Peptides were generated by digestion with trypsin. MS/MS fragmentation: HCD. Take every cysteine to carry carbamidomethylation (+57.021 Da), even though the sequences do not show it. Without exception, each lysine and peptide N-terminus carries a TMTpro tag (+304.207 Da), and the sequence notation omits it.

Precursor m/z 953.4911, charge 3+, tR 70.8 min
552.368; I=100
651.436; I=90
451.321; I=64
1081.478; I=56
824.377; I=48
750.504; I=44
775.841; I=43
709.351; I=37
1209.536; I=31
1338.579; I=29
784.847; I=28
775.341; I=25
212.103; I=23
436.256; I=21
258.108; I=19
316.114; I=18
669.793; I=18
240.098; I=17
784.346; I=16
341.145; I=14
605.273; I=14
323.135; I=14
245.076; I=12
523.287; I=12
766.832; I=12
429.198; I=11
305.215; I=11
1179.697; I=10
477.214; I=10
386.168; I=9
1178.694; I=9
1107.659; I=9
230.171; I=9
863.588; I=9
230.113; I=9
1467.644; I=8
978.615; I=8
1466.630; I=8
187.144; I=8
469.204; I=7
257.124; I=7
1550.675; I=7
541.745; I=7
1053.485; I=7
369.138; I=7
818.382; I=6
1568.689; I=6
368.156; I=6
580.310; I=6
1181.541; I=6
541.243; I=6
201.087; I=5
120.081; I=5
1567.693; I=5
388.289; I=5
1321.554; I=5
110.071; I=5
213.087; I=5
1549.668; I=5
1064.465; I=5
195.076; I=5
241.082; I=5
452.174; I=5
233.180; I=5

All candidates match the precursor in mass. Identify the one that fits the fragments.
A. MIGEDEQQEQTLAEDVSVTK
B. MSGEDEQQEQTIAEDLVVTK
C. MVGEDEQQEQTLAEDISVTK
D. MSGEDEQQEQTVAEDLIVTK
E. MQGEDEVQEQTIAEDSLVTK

Select B (MSGEDEQQEQTIAEDLVVTK). Ion types: b and y; matched: 4 for A, 18 for B, 4 for C, 13 for D and 4 for E.

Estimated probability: 99%
Fragment matches:
y1: 451.321
y2: 552.368
y3: 651.436
y4: 750.504
y5: 863.588
y6: 978.615
y7: 1107.659
y8: 1178.694
b1: 436.256
b2: 523.287
b3: 580.310
b4: 709.351
b5: 824.377
b7: 1081.478
b8: 1209.536
b9: 1338.579
b10: 1466.630
b11: 1567.693
b9-NH3: 1321.554
b11-H2O: 1549.668
a7: 1053.485
a8: 1181.541
AE internal: 201.087
QT-H2O internal: 212.103
QT internal: 230.113
EQ-H2O internal: 240.098
ED internal: 245.076
QQ internal: 257.124
EQ internal: 258.108
AED internal: 316.114
EQQ-H2O internal: 368.156
EQQ internal: 386.168
IAED internal: 429.198
cleaved tag: 305.215
y8 M+1: 1179.697
b10 M+1: 1467.644
b11-H2O M+1: 1550.675
b11 M+1: 1568.689